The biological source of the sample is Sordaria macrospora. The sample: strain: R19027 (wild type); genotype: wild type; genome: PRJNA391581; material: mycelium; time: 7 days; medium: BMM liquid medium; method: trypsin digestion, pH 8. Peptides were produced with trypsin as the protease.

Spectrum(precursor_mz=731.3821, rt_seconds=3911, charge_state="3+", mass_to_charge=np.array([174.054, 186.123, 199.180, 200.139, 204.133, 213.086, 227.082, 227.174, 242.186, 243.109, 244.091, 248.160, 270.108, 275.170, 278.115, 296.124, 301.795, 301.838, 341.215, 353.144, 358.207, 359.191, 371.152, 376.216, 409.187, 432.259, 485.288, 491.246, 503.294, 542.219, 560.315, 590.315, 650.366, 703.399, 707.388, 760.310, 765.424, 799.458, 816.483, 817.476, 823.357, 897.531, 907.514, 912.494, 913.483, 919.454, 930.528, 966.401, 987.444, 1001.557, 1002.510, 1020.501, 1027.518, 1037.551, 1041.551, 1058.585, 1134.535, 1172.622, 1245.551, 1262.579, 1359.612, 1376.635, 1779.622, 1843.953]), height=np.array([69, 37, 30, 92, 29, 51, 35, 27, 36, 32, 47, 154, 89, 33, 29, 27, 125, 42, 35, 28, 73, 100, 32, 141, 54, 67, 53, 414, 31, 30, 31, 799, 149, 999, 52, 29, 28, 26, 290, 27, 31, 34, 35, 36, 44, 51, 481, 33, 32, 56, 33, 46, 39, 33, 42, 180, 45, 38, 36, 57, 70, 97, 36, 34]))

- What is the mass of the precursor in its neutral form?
  In daltons, 2191.124, from (m/z − 1.00728) × 3.

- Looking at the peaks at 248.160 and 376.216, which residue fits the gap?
  Subtraction gives 128.056, which matches the residue mass of glutamine (Q) (128.059).

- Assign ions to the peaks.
  199.180 is internal LL-CO, 213.086 is internal PD, 227.174 is internal LL, 242.186 is b2, 243.109 is internal NGA, 244.091 is internal DQ, 248.160 is y2, 270.108 is internal GPD, 341.215 is internal NLL, 358.207 is y3-H2O, 359.191 is y3-NH3, 376.216 is y3, 409.187 is internal W(+3.99)AF, 432.259 is b3, 485.288 is b4-H2O, 491.246 is y4, 503.294 is b4, 590.315 is y5, 650.366 is b5, 703.399 is y6, 707.388 is b6, 799.458 is y7-NH3, 816.483 is y7, 913.483 is y8-NH3, 919.454 is b8, 930.528 is y8, 1001.557 is y9, 1002.510 is b9-H2O, 1020.501 is b9, 1041.551 is y10-NH3, 1058.585 is y10, 1172.622 is y11, 1359.612 is b13-NH3, 1376.635 is b13

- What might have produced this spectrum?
  1. KIW(+3.99)AFGPDTNGANLLVDQTK | fairly confident, 90%